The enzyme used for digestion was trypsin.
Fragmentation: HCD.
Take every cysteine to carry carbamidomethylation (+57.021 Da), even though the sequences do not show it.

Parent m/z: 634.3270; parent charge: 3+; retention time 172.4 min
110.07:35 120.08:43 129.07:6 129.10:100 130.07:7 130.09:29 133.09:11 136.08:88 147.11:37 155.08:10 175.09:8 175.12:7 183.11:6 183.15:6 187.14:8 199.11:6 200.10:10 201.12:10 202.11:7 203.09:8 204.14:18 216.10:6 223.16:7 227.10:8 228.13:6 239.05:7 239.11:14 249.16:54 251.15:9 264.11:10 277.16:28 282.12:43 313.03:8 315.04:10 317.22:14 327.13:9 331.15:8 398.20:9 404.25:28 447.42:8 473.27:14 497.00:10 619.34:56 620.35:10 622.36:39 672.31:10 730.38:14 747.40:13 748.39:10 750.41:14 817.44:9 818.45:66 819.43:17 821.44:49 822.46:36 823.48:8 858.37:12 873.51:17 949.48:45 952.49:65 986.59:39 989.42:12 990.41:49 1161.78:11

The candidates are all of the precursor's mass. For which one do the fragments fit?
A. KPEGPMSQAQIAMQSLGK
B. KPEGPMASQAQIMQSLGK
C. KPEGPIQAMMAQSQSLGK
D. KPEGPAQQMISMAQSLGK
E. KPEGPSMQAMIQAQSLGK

C

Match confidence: 99%
Ions assigned: 147.11 (y1) | 204.14 (y2) | 317.22 (y3) | 404.25 (y4) | 619.34 (y6) | 747.40 (y7) | 818.45 (y8) | 949.48 (y9) | 622.36 (b6) | 750.41 (b7) | 821.44 (b8) | 952.49 (b9) | 129.10 (y1-H2O) | 130.09 (y1-NH3) | 730.38 (y7-NH3) | 331.15 (QAM internal)